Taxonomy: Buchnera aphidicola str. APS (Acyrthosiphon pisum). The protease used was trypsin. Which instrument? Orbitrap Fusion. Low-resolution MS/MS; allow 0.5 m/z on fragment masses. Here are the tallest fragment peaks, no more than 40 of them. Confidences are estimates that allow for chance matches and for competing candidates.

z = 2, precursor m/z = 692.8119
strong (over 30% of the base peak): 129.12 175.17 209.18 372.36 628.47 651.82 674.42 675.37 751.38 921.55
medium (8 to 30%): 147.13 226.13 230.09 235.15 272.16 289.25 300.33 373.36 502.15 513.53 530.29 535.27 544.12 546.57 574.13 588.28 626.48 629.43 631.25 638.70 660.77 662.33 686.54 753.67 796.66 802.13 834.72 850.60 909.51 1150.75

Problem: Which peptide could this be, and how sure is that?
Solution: SM(+15.99)TQAVYSPDNR
Estimated confidence: near certain, 99%
Alternative assignments: none in contention

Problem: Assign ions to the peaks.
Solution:
| m/z | ion |
|---|---|
| 751.38 | y6+ |
| 175.17 | y1+ |
| 921.55 | y8+ |
| 289.25 | y2+ |
| 1150.75 | y10+ |
| 850.60 | y7+ |
| 588.28 | y5+ |
| 272.16 | y2-NH3+ |
| 535.27 | b5+ |
| 235.15 | b2+ |

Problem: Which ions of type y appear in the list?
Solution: y1, y2, y5, y6, y7, y8 and y10.

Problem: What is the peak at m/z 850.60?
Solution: m/z 850.60: y7+, the last 7 residues (VYSPDNR), charge 1+.

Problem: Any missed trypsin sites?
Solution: There are none.